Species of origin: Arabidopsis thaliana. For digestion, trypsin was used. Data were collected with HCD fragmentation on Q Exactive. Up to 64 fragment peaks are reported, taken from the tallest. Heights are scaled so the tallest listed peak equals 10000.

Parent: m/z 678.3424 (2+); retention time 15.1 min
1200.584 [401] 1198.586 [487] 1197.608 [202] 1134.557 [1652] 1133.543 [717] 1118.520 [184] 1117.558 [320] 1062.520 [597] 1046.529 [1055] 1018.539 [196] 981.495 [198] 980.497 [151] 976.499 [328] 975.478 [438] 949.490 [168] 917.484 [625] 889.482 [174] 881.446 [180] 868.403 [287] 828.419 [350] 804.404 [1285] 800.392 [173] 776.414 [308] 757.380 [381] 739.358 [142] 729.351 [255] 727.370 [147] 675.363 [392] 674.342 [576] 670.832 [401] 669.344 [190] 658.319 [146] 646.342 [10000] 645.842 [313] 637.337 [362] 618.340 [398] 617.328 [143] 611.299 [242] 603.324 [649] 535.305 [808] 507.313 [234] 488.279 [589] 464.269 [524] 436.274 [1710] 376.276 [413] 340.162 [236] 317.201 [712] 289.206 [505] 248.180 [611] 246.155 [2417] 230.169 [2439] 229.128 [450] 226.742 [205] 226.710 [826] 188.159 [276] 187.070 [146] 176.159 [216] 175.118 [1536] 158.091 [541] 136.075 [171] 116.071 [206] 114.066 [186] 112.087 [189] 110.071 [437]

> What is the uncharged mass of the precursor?
A neutral mass of 1354.670 Da follows from (m/z − 1.00728) × 2.

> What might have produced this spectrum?
[TMT6plex]-SFAM[Oxidation]GELEAR - confident, 99%

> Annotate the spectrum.
175.12 -> y1+, 246.16 -> y2+, 488.28 -> y4+, 617.33 -> y5+, 674.34 -> y6+, 317.20 -> b1+, 464.27 -> b2+, 535.31 -> b3+, 739.36 -> b5+, 868.40 -> b6+, 981.50 -> b7+, 158.09 -> y1-NH3+, 229.13 -> y2-NH3+, 757.38 -> y7-CH4SO+, 828.42 -> y8-CH4SO+, 975.48 -> y9-CH4SO+, 618.34 -> b4-CH4SO+, 675.36 -> b5-CH4SO+, 804.40 -> b6-CH4SO+, 917.48 -> b7-CH4SO+, 1046.53 -> b8-CH4SO+, 1117.56 -> b9-CH4SO+, 289.21 -> a1+, 436.27 -> a2+, 507.31 -> a3+, 646.34 -> precursor-CH4SO++, 669.34 -> precursor-H2O++, 112.09 -> immonium R-NH3, 230.17 -> tag ion

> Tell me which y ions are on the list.
y1, y2, y4, y5 and y6.